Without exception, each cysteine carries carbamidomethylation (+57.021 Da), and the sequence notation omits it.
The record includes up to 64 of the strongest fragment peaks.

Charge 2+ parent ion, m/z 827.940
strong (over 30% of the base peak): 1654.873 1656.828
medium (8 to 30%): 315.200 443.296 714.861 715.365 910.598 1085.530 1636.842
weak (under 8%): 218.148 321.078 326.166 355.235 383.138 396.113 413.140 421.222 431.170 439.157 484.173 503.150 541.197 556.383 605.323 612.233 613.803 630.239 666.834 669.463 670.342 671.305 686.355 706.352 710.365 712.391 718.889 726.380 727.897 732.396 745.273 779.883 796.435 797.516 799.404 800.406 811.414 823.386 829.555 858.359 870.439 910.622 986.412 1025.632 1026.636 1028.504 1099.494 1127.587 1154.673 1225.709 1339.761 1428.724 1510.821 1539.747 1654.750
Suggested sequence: GSGNNAEDIQILKPAK
P(correct): 0.99
Alternative assignments: none in contention
Chemical formula: C70H119N21O25
Neutral mass: 1653.865 Da
Order not fixed by the main ion series: G1-S2, G3-N4, A15-K16
Assigned peaks:
218.148	y2
315.200	y3
355.235	int(IQI)
413.140	b5-NH3
443.296	y4
484.173	b6-NH3
556.383	y5
612.233	b7-H2O
630.239	b7
669.463	y6
710.365	b14-H2O^2
718.889	y13-NH3^2
745.273	b8
797.516	y7
858.359	b9
910.598	y8
986.412	b10
1025.632	y9
1026.636	y9 M+1
1099.494	b11
1154.673	y10
1225.709	y11
1339.761	y12
1510.821	y14
1654.873	p

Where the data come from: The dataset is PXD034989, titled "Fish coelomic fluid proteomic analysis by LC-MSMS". The proteins underwent trypsin digestion. Acquisition instrument: timsTOF Pro.